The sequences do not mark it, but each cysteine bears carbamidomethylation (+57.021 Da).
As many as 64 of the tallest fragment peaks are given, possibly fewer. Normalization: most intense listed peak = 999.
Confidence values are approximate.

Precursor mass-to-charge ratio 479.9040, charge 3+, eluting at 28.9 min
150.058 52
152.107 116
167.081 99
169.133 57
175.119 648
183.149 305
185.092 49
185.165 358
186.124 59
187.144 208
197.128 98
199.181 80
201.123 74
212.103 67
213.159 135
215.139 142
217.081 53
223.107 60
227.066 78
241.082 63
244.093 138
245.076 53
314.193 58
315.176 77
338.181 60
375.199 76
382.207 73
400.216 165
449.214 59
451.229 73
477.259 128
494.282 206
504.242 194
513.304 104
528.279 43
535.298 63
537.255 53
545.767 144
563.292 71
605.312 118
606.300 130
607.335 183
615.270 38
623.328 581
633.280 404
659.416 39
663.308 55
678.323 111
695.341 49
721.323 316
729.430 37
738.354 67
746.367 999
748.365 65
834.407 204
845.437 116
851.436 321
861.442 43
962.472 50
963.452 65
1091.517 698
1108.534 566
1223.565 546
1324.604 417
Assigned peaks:
| m/z | ion |
|---|---|
| 175.119 | y1 |
| 494.282 | y3 |
| 623.328 | y4 |
| 738.354 | y5 |
| 851.436 | y6 |
| 1108.534 | y8 |
| 1223.565 | y9 |
| 1324.604 | y10 |
| 215.139 | b2 |
| 314.193 | y2-NH3 |
| 477.259 | y3-NH3 |
| 605.312 | y4-H2O |
| 606.300 | y4-NH3 |
| 721.323 | y5-NH3 |
| 834.407 | y6-NH3 |
| 962.472 | y7-H2O |
| 963.452 | y7-NH3 |
| 1091.517 | y8-NH3 |
| 545.767 | y8-H2O++ |
| 197.128 | b2-H2O |
| 187.144 | a2 |
| 217.081 | internal-TD |
| 227.066 | internal-DE-H2O |
| 244.093 | internal-DQ |
| 245.076 | internal-DE |
| 449.214 | internal-EYR |
Candidate peptides: {"LTDQELDEYRR": 0.99}
Modified residues: none | Molecular formula: C60H96N18O23 | Calculated mass: 1436.6896 Da | Intensity explained: 56% | Cleavages seen: 8 of 10 | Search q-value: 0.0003

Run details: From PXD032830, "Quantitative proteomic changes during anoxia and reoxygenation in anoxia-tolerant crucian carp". The sample: organism: Carassius carassius. Protease: trypsin. The instrument used was Q Exactive.